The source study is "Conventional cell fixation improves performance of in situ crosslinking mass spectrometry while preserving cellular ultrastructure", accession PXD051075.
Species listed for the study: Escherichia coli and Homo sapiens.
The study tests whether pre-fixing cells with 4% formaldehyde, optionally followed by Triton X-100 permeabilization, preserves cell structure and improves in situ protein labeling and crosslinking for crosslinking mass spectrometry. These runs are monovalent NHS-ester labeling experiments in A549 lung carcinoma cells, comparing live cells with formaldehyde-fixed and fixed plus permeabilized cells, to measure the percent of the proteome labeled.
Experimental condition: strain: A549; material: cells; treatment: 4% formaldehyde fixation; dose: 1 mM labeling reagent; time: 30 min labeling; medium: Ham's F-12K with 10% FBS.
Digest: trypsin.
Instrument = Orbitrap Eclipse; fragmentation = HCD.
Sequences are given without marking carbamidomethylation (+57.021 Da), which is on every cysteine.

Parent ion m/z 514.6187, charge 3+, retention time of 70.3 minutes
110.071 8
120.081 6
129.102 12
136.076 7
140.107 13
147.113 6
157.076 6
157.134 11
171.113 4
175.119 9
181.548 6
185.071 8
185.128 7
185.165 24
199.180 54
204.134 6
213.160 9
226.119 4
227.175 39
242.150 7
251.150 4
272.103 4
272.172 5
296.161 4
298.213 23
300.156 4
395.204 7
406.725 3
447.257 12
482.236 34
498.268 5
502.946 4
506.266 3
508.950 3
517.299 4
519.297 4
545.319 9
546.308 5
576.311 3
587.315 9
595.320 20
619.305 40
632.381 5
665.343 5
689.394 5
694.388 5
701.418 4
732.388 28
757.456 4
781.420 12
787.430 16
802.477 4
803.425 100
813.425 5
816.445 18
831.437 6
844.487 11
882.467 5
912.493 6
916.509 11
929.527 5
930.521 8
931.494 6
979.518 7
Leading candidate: QK(prop)IHPTSVISGYR
Confidence: highly likely, 85%
Calculated monoisotopic mass: 1540.8362 Da
Error: -1.2 ppm
Bond coverage: 8 of 12
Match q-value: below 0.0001
Organism: Homo sapiens
Explained peaks:
110.071 8 imm(H)
120.081 6 ?
129.102 12 ?
136.076 7 imm(Y)
140.107 13 ?
147.113 6 ?
157.076 6 ?
157.134 11 ?
171.113 4 ?
175.119 9 y1
181.548 6 ?
185.071 8 ?
185.128 7 ?
185.165 24 ?
199.180 54 ?
204.134 6 ?
213.160 9 ?
226.119 4 ?
227.175 39 ?
242.150 7 ?
251.150 4 ?
272.103 4 ?
272.172 5 ?
296.161 4 b2-NH3
298.213 23 ?
300.156 4 ?
395.204 7 y3
406.725 3 ?
447.257 12 ?
482.236 34 y4
498.268 5 ?
502.946 4 ?
506.266 3 ?
508.950 3 ?
517.299 4 ?
519.297 4 ?
545.319 9 b4-H2O
546.308 5 b4-NH3
576.311 3 ?
587.315 9 ?
595.320 20 y5
619.305 40 ?
632.381 5 ?
665.343 5 ?
689.394 5 ?
694.388 5 y6
701.418 4 ?
732.388 28 ?
757.456 4 ?
781.420 12 y7
787.430 16 ?
802.477 4 ?
803.425 100 ?
813.425 5 ?
816.445 18 ?
831.437 6 b7-NH3
844.487 11 ?
882.467 5 y8
912.493 6 ?
916.509 11 ?
929.527 5 b8-H2O
930.521 8 ?
931.494 6 ?
979.518 7 y9